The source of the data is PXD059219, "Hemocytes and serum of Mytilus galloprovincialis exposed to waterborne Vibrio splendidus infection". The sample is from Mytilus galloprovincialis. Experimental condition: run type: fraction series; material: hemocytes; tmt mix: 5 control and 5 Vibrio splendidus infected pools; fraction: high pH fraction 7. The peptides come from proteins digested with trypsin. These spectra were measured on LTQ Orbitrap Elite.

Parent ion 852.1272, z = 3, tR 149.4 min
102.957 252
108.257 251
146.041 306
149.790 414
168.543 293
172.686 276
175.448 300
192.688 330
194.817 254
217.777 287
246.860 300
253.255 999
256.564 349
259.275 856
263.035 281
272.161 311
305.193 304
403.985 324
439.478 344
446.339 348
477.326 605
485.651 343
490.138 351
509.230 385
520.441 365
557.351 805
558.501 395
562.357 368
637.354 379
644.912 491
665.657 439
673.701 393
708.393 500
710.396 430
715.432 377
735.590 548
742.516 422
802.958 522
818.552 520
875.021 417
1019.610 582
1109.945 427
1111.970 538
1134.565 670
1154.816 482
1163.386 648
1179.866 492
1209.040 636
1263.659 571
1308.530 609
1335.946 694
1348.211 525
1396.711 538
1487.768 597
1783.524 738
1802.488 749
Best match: (+229.16)-VIN(+0.98)SATSC(+57.02)ALATSQLVAC(+57.02)TK(+229.16), strong
Formula: C102[13C]8H190N26[15N]2O36S2 | Calculated mass: 2553.3548 Da | Error: +1.9 ppm | Intensity explained: 11% | Bonds covered: 5 of 19 | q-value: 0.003 | Protein's organism: Mytilus galloprovincialis | Precursor neutral mass: 2553.360 Da | Residues the ladder does not order: V1-N3, S4-A9, L10-V16, T19-K20
Fragment matches:
  557.35 b3
  1134.57 b9
  477.33 y2
  708.39 y4
  637.35 y3